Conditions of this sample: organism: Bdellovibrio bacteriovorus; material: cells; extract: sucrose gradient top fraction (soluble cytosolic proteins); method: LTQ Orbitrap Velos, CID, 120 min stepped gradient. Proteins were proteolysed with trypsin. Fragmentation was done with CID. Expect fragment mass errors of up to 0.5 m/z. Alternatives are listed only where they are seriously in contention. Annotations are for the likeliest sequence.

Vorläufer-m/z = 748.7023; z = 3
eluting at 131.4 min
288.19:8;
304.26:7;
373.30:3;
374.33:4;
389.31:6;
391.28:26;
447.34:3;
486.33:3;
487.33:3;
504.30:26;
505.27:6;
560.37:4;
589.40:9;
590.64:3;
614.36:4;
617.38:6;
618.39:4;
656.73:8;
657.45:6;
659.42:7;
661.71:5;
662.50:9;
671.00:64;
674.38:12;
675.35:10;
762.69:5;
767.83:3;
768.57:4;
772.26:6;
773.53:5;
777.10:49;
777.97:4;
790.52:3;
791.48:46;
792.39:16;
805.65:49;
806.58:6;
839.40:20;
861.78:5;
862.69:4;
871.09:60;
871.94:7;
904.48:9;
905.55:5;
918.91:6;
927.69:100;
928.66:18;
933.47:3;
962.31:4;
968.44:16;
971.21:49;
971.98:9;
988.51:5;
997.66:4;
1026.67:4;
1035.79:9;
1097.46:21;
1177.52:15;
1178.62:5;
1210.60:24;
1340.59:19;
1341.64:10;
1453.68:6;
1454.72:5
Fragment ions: 304.26 -> y2 +ER; 391.28 -> y3 +S; 504.30 -> y4 +L; 791.48 -> y7 +VGM; 904.48 -> y8 +I; 656.73 -> y11^2 +EDY; 997.66 -> y17^2; 447.34 -> b4; 560.37 -> b5 +L; 933.47 -> b8 +DEE; 1177.52 -> b10 +ED; 589.40 -> b10^2; 1340.59 -> b11 +Y; 671.00 -> b11^2; 1453.68 -> b12 +I; 777.10 -> b13^2 +V; 805.65 -> b14^2 +G; 871.09 -> b15^2 +M; 927.69 -> b16^2 +L; 971.21 -> b17^2 +S; 1035.79 -> b18^2 +E; 486.33 -> y4-18; 617.38 -> y5-18; 674.38 -> y6-18; 988.51 -> y17-18^2; 657.45 -> b6-18; 767.83 -> b13-18^2; 505.27 -> y4+i; 792.39 -> y7+i; 905.55 -> y8+i; 1178.62 -> b10+i; 1341.64 -> b11+i; 1454.72 -> b12+i
Peptide call: HLPVLDEEEDYIVGMLSER
Certainty: 99%
Modifications: none
Formula: C98H154N24O34S
Cleavages seen: 13 of 18
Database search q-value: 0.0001
Protein match: CBS domain-containing protein (Bd3203, Q6MIF6)
Residues: 36-54
Species: Bdellovibrio bacteriovorus